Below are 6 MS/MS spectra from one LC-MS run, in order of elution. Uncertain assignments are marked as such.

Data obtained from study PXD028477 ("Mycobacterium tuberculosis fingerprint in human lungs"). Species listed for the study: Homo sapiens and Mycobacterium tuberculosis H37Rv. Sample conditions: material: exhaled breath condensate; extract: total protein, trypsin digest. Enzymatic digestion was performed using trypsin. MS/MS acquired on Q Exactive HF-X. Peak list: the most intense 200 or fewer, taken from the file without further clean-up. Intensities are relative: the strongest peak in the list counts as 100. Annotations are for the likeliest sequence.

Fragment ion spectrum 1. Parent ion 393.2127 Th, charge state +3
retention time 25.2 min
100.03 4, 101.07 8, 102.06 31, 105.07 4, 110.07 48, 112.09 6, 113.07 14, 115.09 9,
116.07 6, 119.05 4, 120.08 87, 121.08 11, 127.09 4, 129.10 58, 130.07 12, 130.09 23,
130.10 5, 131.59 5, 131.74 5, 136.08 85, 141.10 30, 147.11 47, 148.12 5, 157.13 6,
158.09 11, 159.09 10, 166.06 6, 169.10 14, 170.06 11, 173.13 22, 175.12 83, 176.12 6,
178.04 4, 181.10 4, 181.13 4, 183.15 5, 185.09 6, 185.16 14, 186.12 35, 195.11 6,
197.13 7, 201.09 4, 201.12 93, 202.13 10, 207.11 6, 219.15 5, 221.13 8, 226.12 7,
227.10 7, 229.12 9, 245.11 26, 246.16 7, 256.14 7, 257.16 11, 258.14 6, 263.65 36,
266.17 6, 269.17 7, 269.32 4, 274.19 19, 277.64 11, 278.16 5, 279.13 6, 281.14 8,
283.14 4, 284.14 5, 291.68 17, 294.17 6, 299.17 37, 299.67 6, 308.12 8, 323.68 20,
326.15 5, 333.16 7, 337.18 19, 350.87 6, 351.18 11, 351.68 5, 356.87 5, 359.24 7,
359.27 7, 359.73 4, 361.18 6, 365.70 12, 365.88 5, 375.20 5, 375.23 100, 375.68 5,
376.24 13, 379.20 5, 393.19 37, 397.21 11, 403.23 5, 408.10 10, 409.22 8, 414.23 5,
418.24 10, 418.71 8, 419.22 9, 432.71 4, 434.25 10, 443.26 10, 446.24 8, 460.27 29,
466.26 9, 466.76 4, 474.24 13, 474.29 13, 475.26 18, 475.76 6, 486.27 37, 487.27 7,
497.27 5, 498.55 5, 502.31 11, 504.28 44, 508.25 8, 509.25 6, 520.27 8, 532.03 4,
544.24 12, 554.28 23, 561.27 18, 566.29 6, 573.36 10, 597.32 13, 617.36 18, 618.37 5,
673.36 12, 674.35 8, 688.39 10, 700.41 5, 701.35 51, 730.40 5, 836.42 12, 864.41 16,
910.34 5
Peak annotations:
102.06 → imm(E)
112.09 → imm(R-NH3)
158.09 → y(1)-NH3
175.12 → y(1)
176.12 → y(1) iso1
201.12 → a(2)
202.13 → a(2) iso1
229.12 → b(2)
257.16 → y(2)-NH3
274.19 → y(2)
281.14 → b(4) 2+
375.23 → y(3)
376.24 → y(3) iso1
397.21 → b(3)-NH3
414.23 → b(3)
443.26 → y(7)-CH4SO 2+
446.24 → internal LK[Carbamidomethyl]M[Oxidation]
466.26 → y(7)-H2O 2+
466.76 → y(7)-H2O 2+ iso1
475.26 → y(7) 2+
475.76 → y(7) 2+ iso1
486.27 → y(4)-H2O
487.27 → y(4)-H2O iso1
497.27 → b(4)-CH4SO
504.28 → y(4)
544.24 → b(4)-NH3
561.27 → b(4)
617.36 → y(5)
618.37 → y(5) iso1
Interpretation: DLK[Carbamidomethyl]M[Oxidation]LETVR
Match probability: 75%

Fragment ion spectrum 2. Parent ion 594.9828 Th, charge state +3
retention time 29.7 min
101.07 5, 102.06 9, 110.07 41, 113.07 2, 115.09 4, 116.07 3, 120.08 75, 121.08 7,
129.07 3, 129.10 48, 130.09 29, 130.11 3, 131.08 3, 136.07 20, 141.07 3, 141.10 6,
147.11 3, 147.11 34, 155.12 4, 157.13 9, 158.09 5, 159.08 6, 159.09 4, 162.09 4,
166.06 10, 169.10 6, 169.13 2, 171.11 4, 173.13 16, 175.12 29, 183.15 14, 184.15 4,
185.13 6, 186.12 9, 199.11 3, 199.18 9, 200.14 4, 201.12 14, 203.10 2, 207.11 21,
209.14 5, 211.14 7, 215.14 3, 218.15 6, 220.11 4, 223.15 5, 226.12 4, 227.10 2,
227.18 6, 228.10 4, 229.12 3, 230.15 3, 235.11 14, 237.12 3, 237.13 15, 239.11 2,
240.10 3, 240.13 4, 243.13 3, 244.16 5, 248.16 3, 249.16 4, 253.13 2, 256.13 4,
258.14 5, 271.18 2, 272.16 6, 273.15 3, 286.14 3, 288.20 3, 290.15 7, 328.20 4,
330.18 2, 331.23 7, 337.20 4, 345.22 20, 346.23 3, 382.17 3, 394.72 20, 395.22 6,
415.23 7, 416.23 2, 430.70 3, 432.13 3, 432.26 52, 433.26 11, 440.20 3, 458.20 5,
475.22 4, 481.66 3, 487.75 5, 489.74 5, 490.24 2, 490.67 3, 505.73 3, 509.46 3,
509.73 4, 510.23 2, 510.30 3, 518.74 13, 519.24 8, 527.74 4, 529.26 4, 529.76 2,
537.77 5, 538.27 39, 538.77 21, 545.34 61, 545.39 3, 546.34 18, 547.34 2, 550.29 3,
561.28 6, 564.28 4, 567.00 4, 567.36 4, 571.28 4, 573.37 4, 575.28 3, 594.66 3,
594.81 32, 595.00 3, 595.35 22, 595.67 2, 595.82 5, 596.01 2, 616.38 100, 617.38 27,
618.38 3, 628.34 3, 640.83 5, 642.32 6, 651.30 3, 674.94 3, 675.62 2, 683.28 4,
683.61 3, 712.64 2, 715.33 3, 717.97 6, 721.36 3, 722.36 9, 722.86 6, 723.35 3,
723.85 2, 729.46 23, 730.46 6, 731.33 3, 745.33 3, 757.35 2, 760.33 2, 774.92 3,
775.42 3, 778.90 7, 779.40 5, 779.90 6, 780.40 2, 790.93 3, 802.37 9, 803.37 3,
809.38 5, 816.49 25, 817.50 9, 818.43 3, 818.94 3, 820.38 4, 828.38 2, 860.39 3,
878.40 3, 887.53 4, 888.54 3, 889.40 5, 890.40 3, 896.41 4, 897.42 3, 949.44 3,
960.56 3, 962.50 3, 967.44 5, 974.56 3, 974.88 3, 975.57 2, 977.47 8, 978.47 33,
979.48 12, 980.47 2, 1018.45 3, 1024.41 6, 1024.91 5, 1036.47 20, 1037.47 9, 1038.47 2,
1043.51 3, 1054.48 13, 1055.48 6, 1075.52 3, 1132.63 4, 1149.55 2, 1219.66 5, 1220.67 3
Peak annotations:
120.08 → imm(F)
121.08 → imm(F) iso1
131.08 → internal GT-CO
141.07 → internal GT-H2O
157.13 → internal LA-CO
158.09 → y(1)-NH3
159.08 → internal GT
171.11 → internal GL
173.13 → internal SL-CO
175.12 → y(1)
185.13 → internal LA
201.12 → internal SL
207.11 → a(2)
235.11 → b(2)
240.13 → internal ISG-H2O
258.14 → internal ISG
271.18 → y(2)-NH3
272.16 → internal ASL
273.15 → internal SK[Carbamidomethyl]
288.20 → y(2)
328.20 → y(3)-NH3
330.18 → internal GSK[Carbamidomethyl]
345.22 → y(3)
346.23 → y(3) iso1
415.23 → y(4)-NH3
416.23 → y(4)-NH3 iso1
432.26 → y(4)
433.26 → y(4) iso1
475.22 → b(10)-H2O 2+
518.74 → b(11)-H2O 2+
519.24 → b(11)-H2O 2+ iso1
527.74 → b(11) 2+
545.34 → y(5)
546.34 → y(5) iso1
547.34 → y(5) iso2
564.28 → b(5)
575.28 → b(12)-H2O 2+
616.38 → y(6)
617.38 → y(6) iso1
618.38 → y(6) iso2
651.30 → b(6)
729.46 → y(7)
730.46 → y(7) iso1
774.92 → y(16) 2+
775.42 → y(16) 2+ iso1
809.38 → b(8)
816.49 → y(8)
817.50 → y(8) iso1
818.43 → y(17) 2+
818.94 → y(17) 2+ iso1
878.40 → b(9)-H2O
887.53 → y(9)
888.54 → y(9) iso1
896.41 → b(9)
897.42 → b(9) iso1
949.44 → b(10)-H2O
967.44 → b(10)
974.56 → y(10)
975.57 → y(10) iso1
1036.47 → b(11)-H2O
1037.47 → b(11)-H2O iso1
1038.47 → b(11)-H2O iso2
1054.48 → b(11)
1055.48 → b(11) iso1
1132.63 → y(12)
1149.55 → b(12)-H2O
1219.66 → y(13)
1220.67 → y(13) iso1
Interpretation: FSGSK[Carbamidomethyl]SGTSASLAISGLR
Match probability: 70%

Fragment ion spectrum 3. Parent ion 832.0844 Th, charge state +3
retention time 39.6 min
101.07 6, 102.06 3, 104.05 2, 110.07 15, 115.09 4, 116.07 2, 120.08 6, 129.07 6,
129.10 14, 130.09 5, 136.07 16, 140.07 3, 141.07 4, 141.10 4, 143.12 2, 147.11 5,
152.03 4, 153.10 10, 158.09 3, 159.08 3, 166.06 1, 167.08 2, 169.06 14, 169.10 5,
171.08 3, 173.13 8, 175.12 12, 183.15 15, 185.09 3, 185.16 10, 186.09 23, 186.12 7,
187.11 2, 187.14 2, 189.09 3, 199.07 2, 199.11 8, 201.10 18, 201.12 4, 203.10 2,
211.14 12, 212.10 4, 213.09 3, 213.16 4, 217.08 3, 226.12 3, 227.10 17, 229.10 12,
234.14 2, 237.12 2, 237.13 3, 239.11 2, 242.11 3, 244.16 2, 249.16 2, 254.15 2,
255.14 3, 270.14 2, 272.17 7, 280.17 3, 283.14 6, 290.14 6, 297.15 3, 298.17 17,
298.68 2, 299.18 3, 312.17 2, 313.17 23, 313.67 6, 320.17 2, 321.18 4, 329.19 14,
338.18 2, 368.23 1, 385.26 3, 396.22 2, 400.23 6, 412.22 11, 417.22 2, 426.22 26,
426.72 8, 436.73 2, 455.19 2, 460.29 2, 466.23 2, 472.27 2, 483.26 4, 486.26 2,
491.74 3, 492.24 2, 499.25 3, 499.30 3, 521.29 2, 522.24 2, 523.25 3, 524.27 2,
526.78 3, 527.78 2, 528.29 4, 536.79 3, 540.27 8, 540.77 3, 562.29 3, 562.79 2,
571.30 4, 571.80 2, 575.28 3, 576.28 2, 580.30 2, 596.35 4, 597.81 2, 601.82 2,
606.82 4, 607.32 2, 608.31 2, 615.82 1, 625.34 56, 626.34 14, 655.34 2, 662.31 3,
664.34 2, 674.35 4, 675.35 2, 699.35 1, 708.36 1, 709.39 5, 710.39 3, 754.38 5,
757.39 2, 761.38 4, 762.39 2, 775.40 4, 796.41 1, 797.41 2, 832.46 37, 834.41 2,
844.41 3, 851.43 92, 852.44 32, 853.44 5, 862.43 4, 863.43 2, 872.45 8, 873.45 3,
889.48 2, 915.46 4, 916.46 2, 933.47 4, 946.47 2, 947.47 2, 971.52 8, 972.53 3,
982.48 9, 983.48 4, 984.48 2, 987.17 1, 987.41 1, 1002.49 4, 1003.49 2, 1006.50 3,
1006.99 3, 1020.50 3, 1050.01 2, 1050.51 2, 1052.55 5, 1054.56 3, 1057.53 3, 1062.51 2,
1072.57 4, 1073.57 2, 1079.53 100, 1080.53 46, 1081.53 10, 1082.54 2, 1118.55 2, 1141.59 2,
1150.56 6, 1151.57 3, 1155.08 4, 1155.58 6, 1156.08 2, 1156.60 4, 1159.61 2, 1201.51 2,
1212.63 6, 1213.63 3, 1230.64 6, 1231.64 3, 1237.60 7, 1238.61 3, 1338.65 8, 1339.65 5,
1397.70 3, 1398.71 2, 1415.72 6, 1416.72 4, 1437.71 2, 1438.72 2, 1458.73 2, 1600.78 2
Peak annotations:
101.07 → imm(Q)
102.06 → imm(E)
104.05 → imm(M)
136.07 → imm(Y)
141.07 → internal SA-H2O
141.10 → internal AP-CO
158.09 → a(2)
159.08 → internal SA
167.08 → internal SP-H2O
169.06 → b(2)-NH3
169.10 → internal AP
171.08 → internal TS-H2O
173.13 → internal LS-CO
175.12 → y(1)
183.15 → internal PL-CO
185.09 → internal SP
186.09 → b(2)
189.09 → internal TS
199.11 → internal PE-CO
201.10 → internal PM-CO
201.12 → internal LS
211.14 → internal PL
226.12 → internal QP
227.10 → internal PE
229.10 → internal PM
255.14 → a(3)
280.17 → internal PLS-H2O
283.14 → b(3)
297.15 → internal PQA
298.17 → internal PLS
299.18 → internal PLS iso1
312.17 → y(3)-NH3
313.17 → y(6) 2+
313.67 → y(6) 2+ iso1
329.19 → y(3)
368.23 → a(4)
396.22 → b(4)
400.23 → y(4)
412.22 → internal PEK[Carbamidomethyl]
417.22 → y(8)-H2O 2+
426.22 → y(8) 2+
426.72 → y(8) 2+ iso1
455.19 → internal PMPE
466.23 → b(5)-NH3
483.26 → b(5)
491.74 → y(9) 2+
492.24 → y(9) 2+ iso1
499.25 → internal SPEK[Carbamidomethyl]
523.25 → internal PEPQA
524.27 → internal PLSPE
528.29 → y(5)
540.27 → y(10) 2+
540.77 → y(10) 2+ iso1
562.29 → b(6)-H2O
575.28 → internal PEK[Carbamidomethyl]Y
576.28 → internal PEK[Carbamidomethyl]Y iso1
580.30 → b(6)
608.31 → y(6)-NH3
625.34 → y(6)
626.34 → y(6) iso1
674.35 → internal PEK[Carbamidomethyl]YV
675.35 → internal PEK[Carbamidomethyl]YV iso1
699.35 → b(13)-H2O 2+
708.36 → b(13) 2+
709.39 → internal PLSPEK[Carbamidomethyl]
710.39 → internal PLSPEK[Carbamidomethyl] iso1
754.38 → y(7)
775.40 → internal PEK[Carbamidomethyl]YVT
834.41 → y(8)-NH3
851.43 → y(8)
852.44 → y(8) iso1
853.44 → y(8) iso2
982.48 → y(9)
983.48 → y(9) iso1
984.48 → y(9) iso2
1006.50 → y(18) 2+
1006.99 → y(18) 2+ iso1
1050.01 → y(19) 2+
1050.51 → y(19) 2+ iso1
1057.53 → b(9)
1062.51 → y(10)-NH3
1079.53 → y(10)
1080.53 → y(10) iso1
1081.53 → y(10) iso2
1082.54 → y(10) iso3
1150.56 → y(11)
1151.57 → y(11) iso1
1155.08 → y(21) 2+
1155.58 → y(21) 2+ iso1
1156.08 → y(21) 2+ iso2
1237.60 → y(12)
1238.61 → y(12) iso1
1338.65 → y(13)
1339.65 → y(13) iso1
1397.70 → b(13)-H2O
1398.71 → b(13)-H2O iso1
1415.72 → b(13)
1416.72 → b(13) iso1
1437.71 → y(14)
1438.72 → y(14) iso1
1600.78 → y(15)
Interpretation: GQPLSPEK[Carbamidomethyl]YVTSAPMPEPQAPGR
Match probability: 70%
Close rivals: GQPLSPE[Carbamidomethyl]KYVTSAPMPEPQAPGR (5%)
Too few site-determining ions to place the modification firmly.

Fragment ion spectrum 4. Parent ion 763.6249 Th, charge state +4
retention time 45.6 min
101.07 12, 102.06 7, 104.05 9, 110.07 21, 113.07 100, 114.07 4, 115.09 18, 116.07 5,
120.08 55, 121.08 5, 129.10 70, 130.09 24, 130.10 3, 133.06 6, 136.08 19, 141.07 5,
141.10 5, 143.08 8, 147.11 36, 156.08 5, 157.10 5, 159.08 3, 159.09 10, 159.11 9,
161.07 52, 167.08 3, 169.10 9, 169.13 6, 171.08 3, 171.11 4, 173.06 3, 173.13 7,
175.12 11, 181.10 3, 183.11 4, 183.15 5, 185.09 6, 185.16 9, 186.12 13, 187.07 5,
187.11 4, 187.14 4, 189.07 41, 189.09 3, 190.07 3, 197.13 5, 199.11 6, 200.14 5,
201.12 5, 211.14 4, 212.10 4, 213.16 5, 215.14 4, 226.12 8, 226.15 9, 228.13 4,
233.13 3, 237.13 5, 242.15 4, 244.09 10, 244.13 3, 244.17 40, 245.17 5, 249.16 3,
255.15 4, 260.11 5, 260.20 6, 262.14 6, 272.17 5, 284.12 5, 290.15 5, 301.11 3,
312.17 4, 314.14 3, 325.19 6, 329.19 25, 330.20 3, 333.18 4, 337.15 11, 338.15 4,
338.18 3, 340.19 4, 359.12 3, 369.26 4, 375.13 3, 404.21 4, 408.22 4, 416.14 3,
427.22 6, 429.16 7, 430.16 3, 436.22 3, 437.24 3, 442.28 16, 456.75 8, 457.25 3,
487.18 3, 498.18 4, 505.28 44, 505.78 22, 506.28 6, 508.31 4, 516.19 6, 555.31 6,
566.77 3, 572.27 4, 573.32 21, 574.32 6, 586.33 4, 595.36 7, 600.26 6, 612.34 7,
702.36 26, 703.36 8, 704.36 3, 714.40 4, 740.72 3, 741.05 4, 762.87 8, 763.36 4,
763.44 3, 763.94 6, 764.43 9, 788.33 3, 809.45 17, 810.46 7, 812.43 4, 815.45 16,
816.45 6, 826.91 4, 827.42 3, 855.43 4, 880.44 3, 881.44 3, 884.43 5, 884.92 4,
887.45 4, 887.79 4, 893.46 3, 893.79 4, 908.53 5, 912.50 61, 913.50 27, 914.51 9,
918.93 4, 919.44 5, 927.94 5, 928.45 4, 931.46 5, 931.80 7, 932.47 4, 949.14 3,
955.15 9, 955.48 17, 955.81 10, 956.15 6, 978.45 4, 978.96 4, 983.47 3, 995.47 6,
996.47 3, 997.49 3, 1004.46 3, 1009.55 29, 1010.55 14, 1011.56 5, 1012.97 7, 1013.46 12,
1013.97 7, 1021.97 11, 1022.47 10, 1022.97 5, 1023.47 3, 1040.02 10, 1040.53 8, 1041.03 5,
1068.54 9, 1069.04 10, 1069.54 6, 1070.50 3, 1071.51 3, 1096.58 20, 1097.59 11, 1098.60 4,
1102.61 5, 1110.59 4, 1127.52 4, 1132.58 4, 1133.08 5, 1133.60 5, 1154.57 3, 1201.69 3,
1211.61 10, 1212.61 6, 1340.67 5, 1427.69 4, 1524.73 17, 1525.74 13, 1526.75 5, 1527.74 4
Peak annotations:
101.07 → imm(Q)
102.06 → imm(E)
104.05 → imm(M)
161.07 → a(2)
175.12 → y(1)
189.07 → b(2)
190.07 → b(2) iso1
255.15 → y(2)-NH3
260.11 → b(3)
272.17 → y(2)
301.11 → internal QDG
312.17 → y(3)-NH3
314.14 → internal PSE
329.19 → y(3)
330.20 → y(3) iso1
340.19 → internal PLE
359.12 → internal DQD
375.13 → b(4)
408.22 → y(7) 2+
416.14 → internal DQDG
427.22 → internal PTID
429.16 → internal PSED
430.16 → internal ADQD
442.28 → y(4)
456.75 → y(8) 2+
457.25 → y(8) 2+ iso1
505.28 → y(9) 2+
505.78 → y(9) 2+ iso1
506.28 → y(9) 2+ iso2
516.19 → internal PSEDS
555.31 → internal PTIDK
573.32 → y(5)
574.32 → y(5) iso1
702.36 → y(6)
703.36 → y(6) iso1
704.36 → y(6) iso2
788.33 → b(8)
815.45 → y(7)
816.45 → y(7) iso1
826.91 → y(15) 2+
827.42 → y(15) 2+ iso1
884.43 → y(16) 2+
884.92 → y(16) 2+ iso1
912.50 → y(8)
913.50 → y(8) iso1
914.51 → y(8) iso2
931.46 → y(25) 3+
931.80 → y(25) 3+ iso1
955.15 → y(26) 3+
955.48 → y(26) 3+ iso1
955.81 → y(26) 3+ iso2
956.15 → y(26) 3+ iso3
978.45 → b(18) 2+
978.96 → b(18) 2+ iso1
1009.55 → y(9)
1010.55 → y(9) iso1
1011.56 → y(9) iso2
1012.97 → b(19)-H2O 2+
1013.46 → b(19)-NH3 2+
1013.97 → b(19)-NH3 2+ iso1
1021.97 → b(19) 2+
1022.47 → b(19) 2+ iso1
1022.97 → b(19) 2+ iso2
1023.47 → b(19) 2+ iso3
1040.02 → y(19) 2+
1040.53 → y(19) 2+ iso1
1041.03 → y(19) 2+ iso2
1070.50 → b(10)
1071.51 → b(10) iso1
1096.58 → y(10)
1097.59 → y(10) iso1
1132.58 → y(20) 2+
1133.08 → y(20) 2+ iso1
1211.61 → y(11)
1212.61 → y(11) iso1
1427.69 → y(13)
1524.73 → y(14)
1525.74 → y(14) iso1
1526.75 → y(14) iso2
1527.74 → y(14) iso3
Interpretation: GMADQDGLK[Carbamidomethyl]PTIDKPSEDSPPLEMLGPR
Match probability: 65%
Close rivals: GMADQDGLKPTIDK[Carbamidomethyl]PSEDSPPLEMLGPR (5%)
Too few site-determining ions to place the modification firmly.

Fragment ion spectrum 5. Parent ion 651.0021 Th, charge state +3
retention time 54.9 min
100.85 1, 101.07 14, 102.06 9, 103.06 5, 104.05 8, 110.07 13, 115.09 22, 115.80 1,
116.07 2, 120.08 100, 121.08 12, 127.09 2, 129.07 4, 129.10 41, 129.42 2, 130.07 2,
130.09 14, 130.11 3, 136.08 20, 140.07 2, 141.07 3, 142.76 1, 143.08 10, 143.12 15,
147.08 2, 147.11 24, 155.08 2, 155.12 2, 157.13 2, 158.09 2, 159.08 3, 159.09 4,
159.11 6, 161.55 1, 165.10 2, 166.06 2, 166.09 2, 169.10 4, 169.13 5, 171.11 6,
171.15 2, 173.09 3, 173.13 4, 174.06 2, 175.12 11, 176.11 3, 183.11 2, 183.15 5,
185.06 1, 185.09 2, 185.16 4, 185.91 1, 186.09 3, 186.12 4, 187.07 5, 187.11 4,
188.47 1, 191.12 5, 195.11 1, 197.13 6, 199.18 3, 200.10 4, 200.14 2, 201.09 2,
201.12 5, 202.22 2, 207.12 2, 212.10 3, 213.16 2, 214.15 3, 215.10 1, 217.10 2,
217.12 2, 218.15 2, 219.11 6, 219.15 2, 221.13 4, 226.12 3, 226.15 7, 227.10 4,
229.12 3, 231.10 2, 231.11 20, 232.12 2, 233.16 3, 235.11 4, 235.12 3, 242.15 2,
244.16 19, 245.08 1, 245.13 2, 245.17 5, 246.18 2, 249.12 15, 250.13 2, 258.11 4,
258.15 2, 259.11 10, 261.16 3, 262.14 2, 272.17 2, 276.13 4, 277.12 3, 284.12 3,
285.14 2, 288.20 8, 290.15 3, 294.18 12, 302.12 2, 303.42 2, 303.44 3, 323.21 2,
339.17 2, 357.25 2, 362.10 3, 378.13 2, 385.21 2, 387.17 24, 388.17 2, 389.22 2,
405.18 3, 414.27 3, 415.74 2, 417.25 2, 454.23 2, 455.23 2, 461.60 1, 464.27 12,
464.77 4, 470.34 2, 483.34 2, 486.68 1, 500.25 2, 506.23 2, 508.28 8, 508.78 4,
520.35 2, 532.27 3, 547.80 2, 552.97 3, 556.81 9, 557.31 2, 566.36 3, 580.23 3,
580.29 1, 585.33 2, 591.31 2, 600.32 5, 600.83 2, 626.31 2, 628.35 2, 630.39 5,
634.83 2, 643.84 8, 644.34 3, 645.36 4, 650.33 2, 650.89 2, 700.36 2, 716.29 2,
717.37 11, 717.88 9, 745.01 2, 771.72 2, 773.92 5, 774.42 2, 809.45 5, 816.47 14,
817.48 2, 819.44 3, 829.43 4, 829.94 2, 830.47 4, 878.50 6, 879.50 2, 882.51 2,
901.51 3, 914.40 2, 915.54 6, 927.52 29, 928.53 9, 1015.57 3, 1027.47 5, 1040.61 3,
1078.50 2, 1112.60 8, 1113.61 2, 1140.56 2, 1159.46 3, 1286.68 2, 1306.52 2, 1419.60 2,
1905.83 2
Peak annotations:
101.07 → imm(Q)
102.06 → a(1)
110.07 → imm(H)
120.08 → imm(F)
121.08 → imm(F) iso1
129.10 → y(1)-H2O
130.09 → y(1)-NH3
147.11 → y(1)
249.12 → a(2)
250.13 → a(2) iso1
259.11 → b(2)-H2O
277.12 → b(2)
294.18 → y(2)
387.17 → b(3)-H2O
388.17 → b(3)-H2O iso1
389.22 → internal FQL
405.18 → b(3)
500.25 → b(4)-H2O
508.28 → y(8) 2+
508.78 → y(8) 2+ iso1
520.35 → y(4)
547.80 → y(9)-H2O 2+
556.81 → y(9) 2+
557.31 → y(9) 2+ iso1
591.31 → y(10)-H2O 2+
600.32 → y(10) 2+
600.83 → y(10) 2+ iso1
634.83 → y(11)-H2O 2+
643.84 → y(11) 2+
644.34 → y(11) 2+ iso1
717.37 → y(12) 2+
717.88 → y(12) 2+ iso1
773.92 → y(13) 2+
774.42 → y(13) 2+ iso1
829.43 → y(14)-NH3 2+
829.94 → y(14)-NH3 2+ iso1
878.50 → y(7)
879.50 → y(7) iso1
1015.57 → y(8)
1112.60 → y(9)
1113.61 → y(9) iso1
1286.68 → y(11)
Interpretation: EFQLFSSPHGK[Carboxymethyl]DLLFK
Match probability: 70%

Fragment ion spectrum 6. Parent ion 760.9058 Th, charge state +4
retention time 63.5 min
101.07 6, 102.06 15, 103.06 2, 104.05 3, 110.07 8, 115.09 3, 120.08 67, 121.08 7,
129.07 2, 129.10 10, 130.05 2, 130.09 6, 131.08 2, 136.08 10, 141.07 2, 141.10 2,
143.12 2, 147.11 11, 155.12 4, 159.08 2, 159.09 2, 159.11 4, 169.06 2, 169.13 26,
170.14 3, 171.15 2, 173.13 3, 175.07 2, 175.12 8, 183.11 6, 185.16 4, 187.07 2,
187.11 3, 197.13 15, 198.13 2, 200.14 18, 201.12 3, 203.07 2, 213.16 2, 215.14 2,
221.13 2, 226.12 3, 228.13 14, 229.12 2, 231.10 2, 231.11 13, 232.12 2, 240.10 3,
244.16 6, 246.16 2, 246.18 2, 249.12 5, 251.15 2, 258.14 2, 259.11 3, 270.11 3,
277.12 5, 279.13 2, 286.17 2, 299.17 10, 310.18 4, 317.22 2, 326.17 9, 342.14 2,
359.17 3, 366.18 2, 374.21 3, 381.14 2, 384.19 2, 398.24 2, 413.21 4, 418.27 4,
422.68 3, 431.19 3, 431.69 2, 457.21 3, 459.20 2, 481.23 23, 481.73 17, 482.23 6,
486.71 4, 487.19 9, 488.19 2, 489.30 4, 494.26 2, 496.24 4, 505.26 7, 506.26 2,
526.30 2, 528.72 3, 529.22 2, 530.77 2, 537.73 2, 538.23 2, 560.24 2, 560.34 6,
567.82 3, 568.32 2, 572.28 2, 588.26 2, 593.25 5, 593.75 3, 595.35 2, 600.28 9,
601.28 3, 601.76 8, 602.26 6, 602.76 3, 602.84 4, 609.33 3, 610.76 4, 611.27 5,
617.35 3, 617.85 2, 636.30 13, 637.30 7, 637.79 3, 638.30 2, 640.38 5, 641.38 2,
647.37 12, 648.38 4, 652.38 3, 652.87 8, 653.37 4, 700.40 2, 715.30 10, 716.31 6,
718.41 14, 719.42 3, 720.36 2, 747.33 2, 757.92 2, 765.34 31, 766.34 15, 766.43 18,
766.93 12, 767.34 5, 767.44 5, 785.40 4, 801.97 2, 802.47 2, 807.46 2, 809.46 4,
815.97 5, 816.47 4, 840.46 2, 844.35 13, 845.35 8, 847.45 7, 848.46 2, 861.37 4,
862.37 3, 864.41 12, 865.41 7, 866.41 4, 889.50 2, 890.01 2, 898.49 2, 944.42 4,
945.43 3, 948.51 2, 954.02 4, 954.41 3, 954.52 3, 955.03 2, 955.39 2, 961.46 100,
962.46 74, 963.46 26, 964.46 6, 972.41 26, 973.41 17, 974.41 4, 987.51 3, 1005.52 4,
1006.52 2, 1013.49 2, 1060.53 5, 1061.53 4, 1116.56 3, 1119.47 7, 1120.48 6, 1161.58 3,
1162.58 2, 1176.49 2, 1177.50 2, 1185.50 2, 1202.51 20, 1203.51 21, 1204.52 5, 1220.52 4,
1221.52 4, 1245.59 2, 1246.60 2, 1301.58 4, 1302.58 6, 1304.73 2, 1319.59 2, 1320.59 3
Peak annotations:
101.07 → imm(Q)
102.06 → imm(E)
110.07 → imm(H)
120.08 → imm(F)
121.08 → imm(F) iso1
129.10 → y(1)-H2O
130.09 → y(1)-NH3
147.11 → y(1)
159.11 → y(3) 2+
200.14 → a(2)
201.12 → y(4)-NH3 2+
228.13 → b(2)
246.18 → y(2)
258.14 → internal AVS
299.17 → b(3)
317.22 → y(3)
398.24 → b(4)
418.27 → y(4)
489.30 → y(5)
494.26 → y(11)-H2O 2+
560.34 → y(6)
602.84 → b(11) 2+
647.37 → y(7)
648.38 → y(7) iso1
652.38 → b(12) 2+
700.40 → y(8)-H2O
718.41 → y(8)
719.42 → y(8) iso1
757.92 → b(14)-NH3 2+
766.43 → b(14) 2+
766.93 → b(14) 2+ iso1
767.44 → b(14) 2+ iso2
807.46 → b(15)-NH3 2+
815.97 → b(15) 2+
816.47 → b(15) 2+ iso1
847.45 → y(9)
848.46 → y(9) iso1
889.50 → b(16) 2+
890.01 → b(16) 2+ iso1
954.02 → b(17) 2+
954.52 → b(17) 2+ iso1
955.03 → b(17) 2+ iso2
987.51 → y(11)-H2O
1005.52 → y(11)
1006.52 → y(11) iso1
1116.56 → y(12)-H2O
1245.59 → y(13)-H2O
1246.60 → y(13)-H2O iso1
Interpretation: NLAVSQVVHK[Carbamidomethyl]AVLDVFEEGTEASAATAVK
Match probability: 55%
Close rivals: NLAVSQVVH[Carbamidomethyl]KAVLDVFEEGTEASAATAVK (15%)
Too few site-determining ions to place the modification firmly.